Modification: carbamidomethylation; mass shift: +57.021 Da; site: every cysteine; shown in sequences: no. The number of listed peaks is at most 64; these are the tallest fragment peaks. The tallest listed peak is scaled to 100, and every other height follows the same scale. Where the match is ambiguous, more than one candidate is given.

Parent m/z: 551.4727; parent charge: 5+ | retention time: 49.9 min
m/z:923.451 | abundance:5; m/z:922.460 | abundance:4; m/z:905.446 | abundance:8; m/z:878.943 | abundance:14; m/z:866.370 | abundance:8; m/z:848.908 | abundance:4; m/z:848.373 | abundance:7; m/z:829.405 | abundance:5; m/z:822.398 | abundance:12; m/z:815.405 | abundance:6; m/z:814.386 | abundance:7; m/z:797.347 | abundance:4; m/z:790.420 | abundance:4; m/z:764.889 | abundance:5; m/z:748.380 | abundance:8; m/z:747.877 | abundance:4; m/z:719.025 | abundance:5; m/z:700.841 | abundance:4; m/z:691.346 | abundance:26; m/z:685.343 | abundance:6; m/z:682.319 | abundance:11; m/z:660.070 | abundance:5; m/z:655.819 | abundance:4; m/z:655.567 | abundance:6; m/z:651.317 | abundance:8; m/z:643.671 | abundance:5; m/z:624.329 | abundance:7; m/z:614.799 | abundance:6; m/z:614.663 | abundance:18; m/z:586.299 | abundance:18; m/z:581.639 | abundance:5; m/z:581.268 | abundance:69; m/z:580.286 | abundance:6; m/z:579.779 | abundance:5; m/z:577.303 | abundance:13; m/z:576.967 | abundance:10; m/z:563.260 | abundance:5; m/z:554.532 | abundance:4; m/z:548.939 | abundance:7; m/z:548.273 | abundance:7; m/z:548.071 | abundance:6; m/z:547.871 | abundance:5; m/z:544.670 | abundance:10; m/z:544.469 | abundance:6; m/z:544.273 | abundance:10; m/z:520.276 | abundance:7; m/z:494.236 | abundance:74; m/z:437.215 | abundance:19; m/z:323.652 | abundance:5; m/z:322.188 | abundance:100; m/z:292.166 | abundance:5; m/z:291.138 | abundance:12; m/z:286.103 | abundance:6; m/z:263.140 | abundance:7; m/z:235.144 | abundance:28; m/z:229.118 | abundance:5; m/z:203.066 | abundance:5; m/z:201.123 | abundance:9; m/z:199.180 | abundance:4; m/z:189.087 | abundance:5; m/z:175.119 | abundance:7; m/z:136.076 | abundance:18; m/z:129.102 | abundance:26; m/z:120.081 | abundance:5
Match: VYKEMYKTDLEKDIISDTSGDFR
Probability correct: 99%
Also possible: nothing close
Calculated monoisotopic mass: 2752.3266 Da; Error: +0.2 ppm; Cleavages seen: 16 of 22; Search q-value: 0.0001; Precursor neutral mass: 2752.327 Da; Order not shown by the fragments: V1-Y2, K3-E4, K7-D9, L10-E11, I15-S16
Explained peaks:
| m/z | ion |
|---|---|
| 120.081 | imm F |
| 136.076 | imm Y |
| 175.119 | y1 |
| 189.087 | internal-TS |
| 201.123 | internal-IS |
| 203.066 | internal-SD |
| 229.118 | internal-DL |
| 235.144 | a2 |
| 263.140 | b2 |
| 291.138 | y5 2+ |
| 292.166 | internal-YK |
| 322.188 | y2 |
| 437.215 | y3 |
| 494.236 | y4 |
| 520.276 | b4 |
| 547.871 | precursor-H2O 5+ |
| 548.071 | precursor-NH3 5+ |
| 548.273 | precursor-NH3 5+ M+1 |
| 563.260 | y5-H2O |
| 579.779 | b9 2+ |
| 580.286 | b9 2+ M+1 |
| 581.268 | y5 |
| 586.299 | b14 3+ |
| 651.317 | b5 |
| 682.319 | y6 |
| 691.346 | b17 3+ |
| 700.841 | b11 2+ |
| 764.889 | b12 2+ |
| 797.347 | y7 |
| 814.386 | b6 |
| 822.398 | b13 2+ |
| 866.370 | y8-H2O |
| 878.943 | b14 2+ |

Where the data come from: The material is from Homo sapiens. Sample conditions: strain: HAP1; material: cells; genotype: ADO knockout, transfected with JUNB-FLAG plasmid; health: chronic myelogenous leukemia derived cell line; treatment: non-targeting control siRNA; dose: 25 nM siRNA; medium: IMDM; extract: JUNB-FLAG immunoprecipitation (Flag-Trap), Arg-C digest. These are HCD spectra acquired on Orbitrap Eclipse.